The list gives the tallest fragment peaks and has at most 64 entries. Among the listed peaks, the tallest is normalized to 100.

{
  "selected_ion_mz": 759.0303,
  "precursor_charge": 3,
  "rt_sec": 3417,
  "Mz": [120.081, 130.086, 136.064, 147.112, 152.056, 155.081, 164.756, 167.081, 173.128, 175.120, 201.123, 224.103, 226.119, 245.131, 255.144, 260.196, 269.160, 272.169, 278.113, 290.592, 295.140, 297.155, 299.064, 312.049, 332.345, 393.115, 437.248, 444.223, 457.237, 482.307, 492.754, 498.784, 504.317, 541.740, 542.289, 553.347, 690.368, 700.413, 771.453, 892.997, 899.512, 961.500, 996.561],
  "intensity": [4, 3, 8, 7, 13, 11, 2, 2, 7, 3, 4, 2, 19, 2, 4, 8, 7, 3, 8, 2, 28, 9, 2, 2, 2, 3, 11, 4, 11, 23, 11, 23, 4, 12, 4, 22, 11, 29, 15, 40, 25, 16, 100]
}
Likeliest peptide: S(ph)PQPARPGS(ph)AAVPGAAFAPIPR - secure
Modifications: phosphorylation on S1 and phosphorylation on S9
Theoretical neutral mass: 2274.0712 Da
Precursor error: -0.9 ppm
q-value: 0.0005
Species: Homo sapiens
Observed mass: 2274.069 Da
Residues whose order the peaks leave open: S1-Q3, P4-V12, G14-A15, P19-I20
Peak identities: 120.081 -> immonium F; 155.081 -> PG internal; 167.081 -> b2-H3PO4; 175.120 -> y1; 226.119 -> PQ internal; 255.144 -> y2-NH3; 272.169 -> y2; 295.140 -> b3-H3PO4; 297.155 -> QPA internal; 393.115 -> b3; 444.223 -> PGAAF internal; 482.307 -> y4; 498.784 -> y10²⁺; 541.740 -> b11-H3PO4²⁺; 553.347 -> y5; 700.413 -> y6; 771.453 -> y7; 892.997 -> y19-H3PO4²⁺; 899.512 -> y9; 996.561 -> y10

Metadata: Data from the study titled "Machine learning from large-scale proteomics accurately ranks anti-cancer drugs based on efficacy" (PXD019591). Derived from Homo sapiens. Sample details: material: cancer cell line. Proteolytic enzyme: trypsin. What were the spectra measured on? Q Exactive Plus.